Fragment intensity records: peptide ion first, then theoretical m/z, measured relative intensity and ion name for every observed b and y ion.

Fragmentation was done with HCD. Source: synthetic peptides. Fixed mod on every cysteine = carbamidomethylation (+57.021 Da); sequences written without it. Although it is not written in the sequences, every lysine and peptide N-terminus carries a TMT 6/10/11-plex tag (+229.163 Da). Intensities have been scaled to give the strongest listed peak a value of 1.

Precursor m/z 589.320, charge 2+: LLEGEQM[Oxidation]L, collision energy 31
771.445 ... 1.000 b5
899.504 ... 0.950 b6
585.381 ... 0.730 b3
642.402 ... 0.430 b4
279.137 ... 0.420 y2
456.338 ... 0.340 b2
343.254 ... 0.140 b1
1046.539 ... 0.100 b7
132.102 ... 0.040 y1
407.196 ... 0.040 y3

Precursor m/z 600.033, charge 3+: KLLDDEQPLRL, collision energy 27
522.329 ... 1.000 b5(2+)
464.815 ... 0.733 b4(2+)
650.879 ... 0.511 b7(2+)
586.850 ... 0.422 b6(2+)
755.441 ... 0.311 y6
407.302 ... 0.222 b3(2+)
626.398 ... 0.200 y5
870.468 ... 0.200 y7
350.760 ... 0.111 b2(2+)
294.218 ... 0.089 b1(2+)
755.948 ... 0.089 b9(2+)
498.340 ... 0.067 y4
985.495 ... 0.067 y8

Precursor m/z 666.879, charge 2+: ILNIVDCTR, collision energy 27
436.197 ... 1.000 y3
897.561 ... 0.630 b6
343.254 ... 0.520 b1
990.504 ... 0.260 y8
456.338 ... 0.220 b2
683.465 ... 0.210 b4
175.119 ... 0.190 y1
782.534 ... 0.150 b5
570.381 ... 0.130 b3
877.420 ... 0.130 y7
650.293 ... 0.110 y5
551.224 ... 0.070 y4
763.377 ... 0.070 y6
276.167 ... 0.050 y2
1158.639 ... 0.050 b8

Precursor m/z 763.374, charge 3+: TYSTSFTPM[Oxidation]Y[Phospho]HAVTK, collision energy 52
331.218 ... 1.000 b1
477.323 ... 1.000 y2
376.276 ... 0.930 y1
581.313 ... 0.690 b3
769.393 ... 0.680 b5
494.281 ... 0.640 b2
576.392 ... 0.590 y3
682.361 ... 0.550 b4
647.429 ... 0.520 y4
916.461 ... 0.220 b6
1017.509 ... 0.090 b7
784.488 ... 0.070 y5
392.748 ... 0.050 y5(2+)

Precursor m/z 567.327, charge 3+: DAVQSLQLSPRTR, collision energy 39
515.303 ... 1.000 b3
730.393 ... 0.780 b5
643.361 ... 0.640 b4
416.234 ... 0.550 b2
678.391 ... 0.400 y12(2+)
175.119 ... 0.340 y1
529.320 ... 0.270 y4
616.353 ... 0.250 y5
345.197 ... 0.230 b1
729.437 ... 0.200 y6
843.477 ... 0.200 b6
429.251 ... 0.120 y7(2+)
593.339 ... 0.120 y10(2+)
857.495 ... 0.120 y7
971.536 ... 0.110 b7
265.164 ... 0.100 y4(2+)
276.167 ... 0.100 y2
365.222 ... 0.090 y6(2+)
763.430 ... 0.090 b12(2+)
308.680 ... 0.080 y5(2+)
485.793 ... 0.080 y8(2+)
642.873 ... 0.080 y11(2+)
712.907 ... 0.080 b11(2+)
970.579 ... 0.040 y8
1057.611 ... 0.040 y9

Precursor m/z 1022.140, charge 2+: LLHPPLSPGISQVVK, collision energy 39
343.254 ... 1.000 b1
456.338 ... 0.940 b2
376.276 ... 0.430 y1
593.397 ... 0.430 b3
1056.661 ... 0.310 y8
475.344 ... 0.230 y2
789.503 ... 0.210 y5
1450.883 ... 0.190 y12
725.945 ... 0.150 y12(2+)
574.413 ... 0.120 y3
1143.693 ... 0.090 y9
1353.830 ... 0.090 y11
702.471 ... 0.080 y4
959.609 ... 0.060 y7
1256.778 ... 0.040 y10
528.834 ... 0.030 y8(2+)
690.450 ... 0.020 b4
987.619 ... 0.020 b7

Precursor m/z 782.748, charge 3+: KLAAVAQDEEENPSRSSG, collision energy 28
471.331 ... 1.000 b5(2+)
628.392 ... 0.950 b8(2+)
506.850 ... 0.880 b6(2+)
570.879 ... 0.570 b7(2+)
757.435 ... 0.560 b10(2+)
421.797 ... 0.540 b4(2+)
590.289 ... 0.520 y6
821.956 ... 0.500 b11(2+)
692.914 ... 0.470 b9(2+)
878.978 ... 0.460 b12(2+)
386.278 ... 0.350 b3(2+)
704.332 ... 0.350 y7
833.375 ... 0.230 y8
1091.460 ... 0.210 y10
1206.487 ... 0.180 y11
962.417 ... 0.150 y9
1405.583 ... 0.120 y13
350.760 ... 0.100 b2(2+)
1334.546 ... 0.090 y12
941.655 ... 0.080 b5
842.586 ... 0.070 b4
1012.692 ... 0.070 b6
294.218 ... 0.060 b1(2+)
250.103 ... 0.050 y3
406.204 ... 0.050 y4
493.237 ... 0.040 y5
667.776 ... 0.040 y12(2+)
1049.071 ... 0.040 b15(2+)
587.428 ... 0.030 b1
703.295 ... 0.030 y13(2+)
771.549 ... 0.030 b3
1504.651 ... 0.030 y14
163.071 ... 0.020 y2
700.512 ... 0.020 b2
927.504 ... 0.020 b13(2+)
971.020 ... 0.020 b14(2+)
1140.750 ... 0.020 b7
1575.688 ... 0.020 y15

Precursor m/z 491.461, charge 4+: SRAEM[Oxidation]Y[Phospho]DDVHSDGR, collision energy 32
647.255 ... 1.000 b8(2+)
434.199 ... 0.710 y4
335.667 ... 0.700 y6(2+)
286.133 ... 0.630 y5(2+)
232.140 ... 0.390 y2
696.789 ... 0.170 b9(2+)
571.258 ... 0.160 y5
589.741 ... 0.120 b7(2+)
347.167 ... 0.090 y3
450.694 ... 0.090 y8(2+)
337.195 ... 0.080 b4(2+)
175.119 ... 0.070 y1
393.180 ... 0.060 y7(2+)
510.548 ... 0.050 b10(3+)
577.901 ... 0.040 b12(3+)
532.228 ... 0.030 b6(2+)
410.713 ... 0.020 b5(2+)
430.820 ... 0.020 y10(3+)
237.155 ... 0.010 b2(2+)